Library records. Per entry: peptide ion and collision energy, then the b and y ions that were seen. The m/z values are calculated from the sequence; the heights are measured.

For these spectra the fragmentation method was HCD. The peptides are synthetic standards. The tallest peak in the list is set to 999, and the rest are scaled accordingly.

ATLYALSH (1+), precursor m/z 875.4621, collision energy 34
156.08,"609" <y1>; 243.11,"999" <y2>; 286.18,"180" <b3>; 356.19,"280" <y3>; 427.23,"230" <y4>
449.24,"120" <b4>; 520.28,"180" <b5>; 590.29,"230" <y5>; 703.38,"150" <y6>

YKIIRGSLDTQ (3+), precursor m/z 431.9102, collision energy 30
147.08,"999" <y1>; 248.12,"135" <y2>; 292.17,"419" <b2>; 405.25,"175" <b3>; 409.75,"108" <b7++>
466.29,"230" <b8++>; 523.80,"688" <b9++>; 565.83,"162" <y10++>; 574.33,"243" <b10++>; 674.43,"40" <b5>
818.49,"40" <b7>; 931.57,"27" <b8>; 1046.60,"230" <b9>

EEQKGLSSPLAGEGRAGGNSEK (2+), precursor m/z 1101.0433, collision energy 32
147.11,"240" <y1>; 387.15,"310" <b3>; 572.27,"200" <b5>; 685.35,"200" <b6>; 843.92,"150" <y18++>
859.42,"210" <b8>; 875.43,"529" <y9>; 907.97,"350" <y19++>; 972.00,"210" <y20++>; 1027.99,"380" <b21++>
1061.50,"400" <y11>; 1132.53,"310" <y12>; 1342.67,"999" <y14>; 1429.70,"310" <y15>; 1516.73,"549" <y16>
1629.82,"160" <y17>; 1686.84,"689" <y18>

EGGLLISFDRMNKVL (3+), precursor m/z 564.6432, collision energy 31
132.10,"126" <y1>; 187.07,"57" <b2>; 231.17,"195" <y2>; 244.09,"126" <b3>; 357.18,"69" <b4>
359.27,"34" <y3>; 380.73,"23" <y6++>; 470.26,"34" <b5>; 511.78,"115" <y8++>; 544.79,"23" <b10++>
555.29,"873" <y9++>; 611.83,"999" <y10++>; 668.38,"528" <y11++>; 724.92,"34" <y12++>; 753.43,"34" <y13++>
760.45,"46" <y6>; 781.94,"57" <y14++>; 875.48,"46" <y7>; 1022.55,"69" <y8>; 1109.58,"184" <y9>
1222.66,"34" <y10>

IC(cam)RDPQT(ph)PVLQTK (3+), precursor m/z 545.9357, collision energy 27
147.11,"80" <y1>; 248.16,"110" <y2>; 273.13,"60" <b4++>; 274.12,"60" <b2>; 343.22,"480" <y6++>
376.22,"70" <y3>; 385.68,"270" <b6++>; 430.22,"40" <b3>; 489.30,"250" <y4>; 545.25,"999" <b4>
588.37,"110" <y5>; 642.30,"50" <b5>; 681.84,"170" <y11++>; 685.42,"909" <y6>; 761.86,"529" <y12++>
770.36,"330" <b6>; 866.44,"40" <y7>

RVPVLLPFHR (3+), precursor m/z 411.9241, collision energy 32
175.12,"210" <y1>; 177.12,"10" <b3++>; 256.18,"140" <b2>; 278.65,"230" <y4++>; 312.18,"110" <y2>
452.30,"539" <b4>; 459.25,"210" <y3>; 556.30,"999" <y4>; 565.38,"819" <b5>; 669.38,"80" <y5>
678.47,"90" <b6>; 782.47,"20" <y6>

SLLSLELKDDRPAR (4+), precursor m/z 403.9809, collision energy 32
175.12,"160" <y1>; 201.12,"470" <b2>; 250.16,"260" <y4++>; 307.67,"779" <y5++>; 314.21,"30" <b3>
343.21,"210" <y3>; 365.19,"100" <y6++>; 367.20,"20" <y9+++>; 404.89,"110" <y10+++>; 429.23,"210" <y7++>
433.91,"100" <y11+++>; 471.60,"30" <y12+++>; 485.78,"569" <y8++>; 499.31,"170" <y4>; 550.30,"819" <y9++>
606.84,"589" <y10++>; 614.34,"100" <y5>; 650.35,"999" <y11++>; 706.90,"30" <y12++>; 729.36,"20" <y6>
857.46,"10" <y7>

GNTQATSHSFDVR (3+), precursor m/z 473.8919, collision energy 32
172.07,"140" <b2>; 175.12,"80" <y1>; 273.12,"80" <b3>; 274.19,"999" <y2>; 380.69,"130" <y6++>
389.21,"60" <y3>; 424.21,"100" <y7++>; 474.73,"110" <y8++>; 510.25,"230" <y9++>; 536.28,"70" <y4>
574.28,"20" <y10++>; 623.31,"310" <y5>; 624.80,"70" <y11++>; 760.37,"100" <y6>; 847.41,"100" <y7>
948.45,"70" <y8>; 1019.49,"70" <y9>

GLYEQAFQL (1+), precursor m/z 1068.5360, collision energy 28
171.11,"40" <b2>; 260.16,"220" <y2>; 334.18,"400" <b3>; 407.23,"170" <y3>; 463.22,"430" <b4>
478.27,"60" <y4>; 591.28,"280" <b5>; 606.32,"170" <y5>; 662.31,"999" <b6>; 809.38,"669" <b7>
937.44,"220" <b8>

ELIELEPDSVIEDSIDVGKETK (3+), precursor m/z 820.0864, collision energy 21
147.11,"29" <y1>; 243.13,"342" <b2>; 248.16,"29" <y2>; 356.22,"143" <b3>; 485.26,"143" <b4>
562.32,"29" <y5>; 598.34,"100" <b5>; 667.35,"29" <y12++>; 727.39,"114" <b6>; 776.41,"57" <y7>
866.44,"999" <y16++>; 930.96,"642" <y17++>; 987.50,"614" <y18++>; 1052.02,"599" <y19++>; 1108.56,"257" <y20++>
1165.10,"14" <y21++>

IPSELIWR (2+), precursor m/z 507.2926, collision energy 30
175.12,"30" <y1>; 211.14,"50" <b2>; 361.20,"60" <y2>; 427.22,"40" <b4>; 450.75,"999" <y7++>
474.28,"80" <y3>; 540.30,"20" <b5>; 587.37,"110" <y4>; 716.41,"140" <y5>; 803.44,"450" <y6>
900.49,"290" <y7>

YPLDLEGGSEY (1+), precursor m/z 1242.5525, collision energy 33
182.08,"20" <y1>; 261.12,"360" <b2>; 311.12,"30" <y2>; 374.21,"170" <b3>; 489.23,"999" <b4>
512.20,"80" <y5>; 602.32,"370" <b5>; 641.24,"90" <y6>; 731.36,"549" <b6>; 754.33,"120" <y7>
788.38,"160" <b7>; 845.40,"110" <b8>; 869.35,"30" <y8>; 932.44,"90" <b9>; 1061.48,"240" <b10>
1079.49,"180" <y10>

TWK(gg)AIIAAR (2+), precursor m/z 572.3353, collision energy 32
175.12,"440" <y1>; 288.13,"250" <b2>; 317.19,"180" <y3>; 428.77,"210" <y7++>; 430.28,"260" <y4>
521.81,"120" <y8++>; 530.27,"190" <b3>; 543.36,"310" <y5>; 614.40,"979" <y6>; 856.54,"999" <y7>

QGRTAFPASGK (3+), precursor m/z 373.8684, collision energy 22
147.11,"30" <y1>; 204.13,"40" <y2>; 230.13,"709" <y5++>; 257.64,"30" <b5++>; 291.17,"150" <y3>
303.67,"70" <y6++>; 331.17,"80" <b6++>; 362.20,"200" <y4>; 379.70,"30" <b7++>; 459.26,"999" <y5>
487.25,"30" <b10++>; 496.27,"150" <y10++>; 514.27,"240" <b5>; 606.32,"40" <y6>; 661.34,"230" <b6>